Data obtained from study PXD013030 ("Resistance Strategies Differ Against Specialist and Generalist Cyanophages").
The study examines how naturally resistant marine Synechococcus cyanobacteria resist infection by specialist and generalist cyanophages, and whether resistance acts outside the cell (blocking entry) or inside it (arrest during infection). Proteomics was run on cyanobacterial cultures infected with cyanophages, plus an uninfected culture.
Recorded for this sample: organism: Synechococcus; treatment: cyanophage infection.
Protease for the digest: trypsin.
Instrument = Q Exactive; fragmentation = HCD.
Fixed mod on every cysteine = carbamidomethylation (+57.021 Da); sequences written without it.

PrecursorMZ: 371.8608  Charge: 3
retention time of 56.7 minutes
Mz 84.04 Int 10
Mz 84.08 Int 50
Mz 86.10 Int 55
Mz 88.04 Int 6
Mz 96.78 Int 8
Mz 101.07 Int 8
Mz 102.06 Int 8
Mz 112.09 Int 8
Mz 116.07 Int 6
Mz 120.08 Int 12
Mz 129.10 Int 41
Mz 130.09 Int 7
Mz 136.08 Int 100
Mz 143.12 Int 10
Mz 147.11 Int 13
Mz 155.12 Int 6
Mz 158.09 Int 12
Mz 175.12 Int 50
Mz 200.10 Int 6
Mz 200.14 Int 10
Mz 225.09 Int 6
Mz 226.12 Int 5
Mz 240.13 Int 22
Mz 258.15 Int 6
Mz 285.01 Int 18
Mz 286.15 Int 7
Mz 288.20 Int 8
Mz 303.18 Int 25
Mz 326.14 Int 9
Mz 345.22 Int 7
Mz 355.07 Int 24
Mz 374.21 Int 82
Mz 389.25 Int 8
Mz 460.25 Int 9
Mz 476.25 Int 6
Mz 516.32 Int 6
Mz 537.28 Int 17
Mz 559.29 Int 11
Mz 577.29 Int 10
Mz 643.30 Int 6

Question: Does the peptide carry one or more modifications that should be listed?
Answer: No, there is none to report.

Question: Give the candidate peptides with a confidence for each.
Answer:
#1 KFAETYAQR (prob. 99%)

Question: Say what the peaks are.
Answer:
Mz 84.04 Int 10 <imm E-H2O>
Mz 84.08 Int 50 <imm K-NH3>
Mz 86.10 Int 55 <none>
Mz 88.04 Int 6 <none>
Mz 96.78 Int 8 <none>
Mz 101.07 Int 8 <imm Q>
Mz 102.06 Int 8 <imm E>
Mz 112.09 Int 8 <imm R-NH3>
Mz 116.07 Int 6 <none>
Mz 120.08 Int 12 <imm F>
Mz 129.10 Int 41 <none>
Mz 130.09 Int 7 <none>
Mz 136.08 Int 100 <imm Y>
Mz 143.12 Int 10 <none>
Mz 147.11 Int 13 <none>
Mz 155.12 Int 6 <none>
Mz 158.09 Int 12 <y1-NH3>
Mz 175.12 Int 50 <y1>
Mz 200.10 Int 6 <int(AQ)>
Mz 200.14 Int 10 <none>
Mz 225.09 Int 6 <none>
Mz 226.12 Int 5 <none>
Mz 240.13 Int 22 <none>
Mz 258.15 Int 6 <none>
Mz 285.01 Int 18 <none>
Mz 286.15 Int 7 <y2-NH3>
Mz 288.20 Int 8 <none>
Mz 303.18 Int 25 <y2>
Mz 326.14 Int 9 <none>
Mz 345.22 Int 7 <none>
Mz 355.07 Int 24 <none>
Mz 374.21 Int 82 <y3>
Mz 389.25 Int 8 <none>
Mz 460.25 Int 9 <none>
Mz 476.25 Int 6 <b4>
Mz 516.32 Int 6 <none>
Mz 537.28 Int 17 <y4>
Mz 559.29 Int 11 <b5-H2O>
Mz 577.29 Int 10 <b5>
Mz 643.30 Int 6 <none>